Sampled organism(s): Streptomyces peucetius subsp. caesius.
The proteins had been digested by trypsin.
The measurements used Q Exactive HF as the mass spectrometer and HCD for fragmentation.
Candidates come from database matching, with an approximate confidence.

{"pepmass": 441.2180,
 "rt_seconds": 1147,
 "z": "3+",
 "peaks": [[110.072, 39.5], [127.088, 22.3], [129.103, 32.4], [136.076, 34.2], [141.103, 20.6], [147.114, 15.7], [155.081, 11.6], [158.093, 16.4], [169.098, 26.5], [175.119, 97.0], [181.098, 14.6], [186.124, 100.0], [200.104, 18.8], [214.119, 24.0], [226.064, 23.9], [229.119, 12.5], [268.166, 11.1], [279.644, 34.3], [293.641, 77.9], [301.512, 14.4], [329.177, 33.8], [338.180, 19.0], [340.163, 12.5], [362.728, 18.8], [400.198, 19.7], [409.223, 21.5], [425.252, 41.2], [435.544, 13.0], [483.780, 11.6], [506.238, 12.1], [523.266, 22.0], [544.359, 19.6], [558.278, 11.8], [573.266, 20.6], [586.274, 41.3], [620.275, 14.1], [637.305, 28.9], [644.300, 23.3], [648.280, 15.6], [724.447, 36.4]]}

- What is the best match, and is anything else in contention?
  HRYEVNNAYR (99%)

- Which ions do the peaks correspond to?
  immonium H 110.072; immonium Y 136.076; y1-NH3+ 158.093; y1+ 175.119; internal VN-CO 186.124; internal VN 214.119; b3++ 229.119; b4++ 293.641; y2+ 338.180; b6++ 400.198; y3+ 409.223; prec-NH3+++ 435.544; y4-NH3+ 506.238; y4+ 523.266; a4+ 558.278; b4+ 586.274; y5-NH3+ 620.275; y5+ 637.305

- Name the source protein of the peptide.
  CTP synthase (pyrG, A0ABY6I309), residues 467 to 476.

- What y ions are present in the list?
  y1, y2, y3, y4 and y5.

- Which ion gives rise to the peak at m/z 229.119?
  Assignment for m/z 229.119: b3++, i.e. the first 3 residues (HRY), charge 2+.